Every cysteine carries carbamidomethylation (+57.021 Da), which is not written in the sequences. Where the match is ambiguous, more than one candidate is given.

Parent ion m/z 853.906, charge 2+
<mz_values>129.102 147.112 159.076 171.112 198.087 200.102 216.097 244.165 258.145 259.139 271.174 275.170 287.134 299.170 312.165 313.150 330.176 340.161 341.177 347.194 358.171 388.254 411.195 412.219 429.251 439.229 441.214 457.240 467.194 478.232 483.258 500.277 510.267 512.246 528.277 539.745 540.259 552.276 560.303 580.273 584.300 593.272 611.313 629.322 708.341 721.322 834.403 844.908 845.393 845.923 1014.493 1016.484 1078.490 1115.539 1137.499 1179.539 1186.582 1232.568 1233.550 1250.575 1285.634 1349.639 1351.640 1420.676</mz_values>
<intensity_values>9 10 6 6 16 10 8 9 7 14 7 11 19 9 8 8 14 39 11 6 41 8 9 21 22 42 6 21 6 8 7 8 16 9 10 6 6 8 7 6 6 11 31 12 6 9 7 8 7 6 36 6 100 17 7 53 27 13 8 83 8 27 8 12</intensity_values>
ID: GTGAAVATPM(ox)LQDMAEK, secure, 99%
Chemical formula: C70H119N19O26S2
Matched intensity: 76%
Backbone bonds with an ion: 12 of 16
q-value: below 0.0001
Order not fixed by the main ion series: G1-T2, P9-M10, Q12-D13, A15-E16
Ions assigned: 129.102 -> y1-H2O; 147.112 -> y1; 159.076 -> b2; 171.112 -> internal AV; 198.087 -> b3-H2O; 200.102 -> internal GAA; 216.097 -> b3; 258.145 -> y2-H2O; 259.139 -> a4; 287.134 -> b4; 299.170 -> internal GAAV; 330.176 -> a5; 340.161 -> b5-H2O; 347.194 -> y3; 358.171 -> b5; 439.229 -> b6-H2O; 457.240 -> b6; 478.232 -> y4; 510.267 -> b7-H2O; 528.277 -> b7; 539.745 -> y9^2; 611.313 -> b8-H2O; 629.322 -> b8; 721.322 -> y6; 834.403 -> y7; 844.908 -> prec-H2O^2; 845.393 -> prec-NH3^2; 1014.493 -> y9-CH4SO; 1078.490 -> y9; 1115.539 -> y10-CH4SO; 1179.539 -> y10; 1186.582 -> y11-CH4SO; 1232.568 -> y11-H2O; 1233.550 -> y11-NH3; 1250.575 -> y11; 1349.639 -> y12; 1420.676 -> y13

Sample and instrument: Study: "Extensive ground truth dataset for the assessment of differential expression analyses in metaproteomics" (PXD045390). The peptides result from digestion with trypsin. Mass spectrometer Orbitrap Exploris 480, fragmentation HCD.